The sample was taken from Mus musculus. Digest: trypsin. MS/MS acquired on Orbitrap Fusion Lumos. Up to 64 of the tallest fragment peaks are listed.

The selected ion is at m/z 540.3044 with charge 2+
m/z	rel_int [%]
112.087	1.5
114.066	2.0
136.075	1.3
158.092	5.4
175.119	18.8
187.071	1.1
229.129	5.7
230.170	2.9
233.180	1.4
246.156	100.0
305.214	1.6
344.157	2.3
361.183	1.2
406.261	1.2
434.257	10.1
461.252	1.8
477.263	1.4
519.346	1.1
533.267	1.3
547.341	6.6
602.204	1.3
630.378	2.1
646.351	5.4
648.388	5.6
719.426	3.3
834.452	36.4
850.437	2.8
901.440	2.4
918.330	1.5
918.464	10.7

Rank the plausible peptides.
1) (+304.21)-ELTADAR (99%)

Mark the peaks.
| m/z | ion |
|---|---|
| 246.156 | y(2) |
| 834.452 | b(5) |
| 175.119 | y(1) |
| 434.257 | b(1) |
| 547.341 | b(2) |
| 229.129 | y(2)-NH3 |
| 648.388 | b(3) |
| 158.092 | y(1)-NH3 |
| 646.351 | y(6) |
| 719.426 | b(4) |
| 344.157 | y(3)-NH3 |
| 630.378 | b(3)-H2O |
| 305.214 | cleaved tag |
| 112.087 | imm(R-NH3) |
| 533.267 | y(5) |
| 406.261 | a(1) |
| 361.183 | y(3) |
| 187.071 | internal AD |
| 519.346 | a(2) |

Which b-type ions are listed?
b1, b2, b3, b4 and b5.

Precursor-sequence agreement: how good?
The error is -0.1 ppm, given a calculated m/z of 540.3044.

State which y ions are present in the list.
y1, y2, y3, y5 and y6.